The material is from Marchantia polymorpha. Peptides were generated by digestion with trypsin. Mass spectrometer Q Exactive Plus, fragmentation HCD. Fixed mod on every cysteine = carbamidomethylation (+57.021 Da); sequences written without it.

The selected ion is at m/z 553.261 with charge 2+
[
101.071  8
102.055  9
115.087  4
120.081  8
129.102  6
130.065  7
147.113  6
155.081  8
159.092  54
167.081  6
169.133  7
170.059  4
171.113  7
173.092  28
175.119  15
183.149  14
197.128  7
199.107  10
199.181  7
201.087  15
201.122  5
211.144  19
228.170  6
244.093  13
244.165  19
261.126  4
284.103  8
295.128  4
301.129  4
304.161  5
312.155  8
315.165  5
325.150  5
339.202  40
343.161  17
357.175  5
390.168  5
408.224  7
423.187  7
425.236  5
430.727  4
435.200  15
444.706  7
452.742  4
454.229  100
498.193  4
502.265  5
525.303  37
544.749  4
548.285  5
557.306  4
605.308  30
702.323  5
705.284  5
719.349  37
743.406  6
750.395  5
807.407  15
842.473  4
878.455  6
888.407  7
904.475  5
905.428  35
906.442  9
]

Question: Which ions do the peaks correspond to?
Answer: immonium W at 159.092, y6 at 719.349, y7 at 905.428, y5 at 605.308, a2 at 173.092, y3 at 435.200, b2 at 201.087, y1 at 175.119, immonium E at 102.055, y7-NH3 at 888.407, y7-NH3²⁺ at 444.706, y6-NH3 at 702.323, y4 at 548.285, y2 at 304.161, prec-NH3²⁺ at 544.749

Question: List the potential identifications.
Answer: AEWNGIMER (0.99)